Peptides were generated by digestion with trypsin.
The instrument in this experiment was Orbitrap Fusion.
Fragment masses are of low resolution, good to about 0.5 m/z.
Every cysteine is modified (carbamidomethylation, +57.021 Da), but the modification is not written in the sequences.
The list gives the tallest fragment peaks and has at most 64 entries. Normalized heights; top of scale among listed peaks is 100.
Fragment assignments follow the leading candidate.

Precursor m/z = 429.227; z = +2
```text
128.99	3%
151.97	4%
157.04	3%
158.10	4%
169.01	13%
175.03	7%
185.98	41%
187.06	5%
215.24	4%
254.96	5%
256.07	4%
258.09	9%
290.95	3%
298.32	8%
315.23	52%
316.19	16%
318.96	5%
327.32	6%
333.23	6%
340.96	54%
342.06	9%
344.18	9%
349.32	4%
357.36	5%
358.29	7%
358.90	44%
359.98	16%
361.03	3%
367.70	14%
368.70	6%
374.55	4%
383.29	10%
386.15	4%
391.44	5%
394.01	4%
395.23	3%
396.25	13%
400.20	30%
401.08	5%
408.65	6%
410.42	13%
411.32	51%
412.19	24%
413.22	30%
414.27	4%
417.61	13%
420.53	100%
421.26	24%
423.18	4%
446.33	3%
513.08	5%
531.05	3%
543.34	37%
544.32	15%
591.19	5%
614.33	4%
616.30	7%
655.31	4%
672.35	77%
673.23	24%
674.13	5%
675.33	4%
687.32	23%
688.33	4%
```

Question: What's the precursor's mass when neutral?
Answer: Subtract 1.00728 from the m/z and multiply the result by 2: 856.439 Da.

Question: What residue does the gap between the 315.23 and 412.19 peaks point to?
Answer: The spacing comes out at 96.96. That corresponds to proline (P), residue mass 97.05.

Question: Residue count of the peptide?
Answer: A total of 8 residues.

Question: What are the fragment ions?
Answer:
- y1 +R, 175.03
- y3 +GT, 333.23
- y4 +I, 446.33
- y5 +P, 543.34
- y6 +E, 672.35
- b2 +QG, 185.98
- b3 +E, 315.23
- b4 +P, 412.19
- y2-H2O, 258.09
- b2-NH3, 169.01
- p-H2O++, 420.53
- y5 isotope, 544.32
- y6 isotope, 673.23

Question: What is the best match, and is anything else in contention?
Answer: QGEPIGTR
Confidence: 0.95

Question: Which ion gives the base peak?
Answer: m/z: 420.53 | Ion: p-H2O++ | Description: the whole peptide after loss of water

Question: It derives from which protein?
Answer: Ribosomal protein L14 (KP509_37G066800, A0A8T2Q8M6), residues 124 to 131.

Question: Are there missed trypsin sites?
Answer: It has none.

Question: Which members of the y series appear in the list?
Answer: y1, y3, y4, y5 and y6.